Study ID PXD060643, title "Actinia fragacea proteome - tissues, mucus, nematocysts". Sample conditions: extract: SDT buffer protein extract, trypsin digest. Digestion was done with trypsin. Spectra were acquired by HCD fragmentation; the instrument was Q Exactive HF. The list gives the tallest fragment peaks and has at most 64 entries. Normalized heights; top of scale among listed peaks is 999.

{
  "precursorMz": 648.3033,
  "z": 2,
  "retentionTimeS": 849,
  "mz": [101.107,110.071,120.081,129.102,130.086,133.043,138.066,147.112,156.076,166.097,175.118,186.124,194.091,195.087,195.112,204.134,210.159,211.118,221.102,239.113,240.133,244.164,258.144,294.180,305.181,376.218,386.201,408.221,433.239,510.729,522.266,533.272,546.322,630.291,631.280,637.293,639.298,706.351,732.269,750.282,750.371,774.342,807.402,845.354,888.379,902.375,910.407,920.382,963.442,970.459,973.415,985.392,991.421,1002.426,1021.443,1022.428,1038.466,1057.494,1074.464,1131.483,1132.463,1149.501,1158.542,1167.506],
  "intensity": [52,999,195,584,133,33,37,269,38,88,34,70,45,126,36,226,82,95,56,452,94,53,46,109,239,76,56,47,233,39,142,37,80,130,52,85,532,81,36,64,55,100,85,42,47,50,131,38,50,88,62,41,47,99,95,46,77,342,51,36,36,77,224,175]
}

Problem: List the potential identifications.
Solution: HTSYTC[+57.0215]IGATGK
Confidence in the match: high, 99%

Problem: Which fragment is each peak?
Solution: y1 = 147.112, y2 = 204.134, y3 = 305.181, y4 = 376.218, y5 = 433.239, y6 = 546.322, y7 = 706.351, y8 = 807.402, y9 = 970.459, y10 = 1057.494, y11 = 1158.542, b2 = 239.113, b6 = 750.282, b8 = 920.382, b9 = 991.421, b11 = 1149.501, y1-H2O = 129.102, y1-NH3 = 130.086, y2-H2O = 186.124, b2-H2O = 221.102, b6-H2O = 732.269, b7-H2O = 845.354, b8-H2O = 902.375, b9-H2O = 973.415, b10-H2O = 1074.464, b11-H2O = 1131.483, a2 = 211.118, precursor-H2O²⁺ = 639.298, Imm-K = 101.107, Imm-H = 110.071, Imm-C(cam) = 133.043

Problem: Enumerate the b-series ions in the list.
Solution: b2, b6, b8, b9 and b11.

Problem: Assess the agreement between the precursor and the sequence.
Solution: Error in ppm: -4.3 (calculated m/z 648.3061).

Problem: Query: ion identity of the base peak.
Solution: Ion Imm-H is the peak at m/z 110.071: the immonium ion of histidine.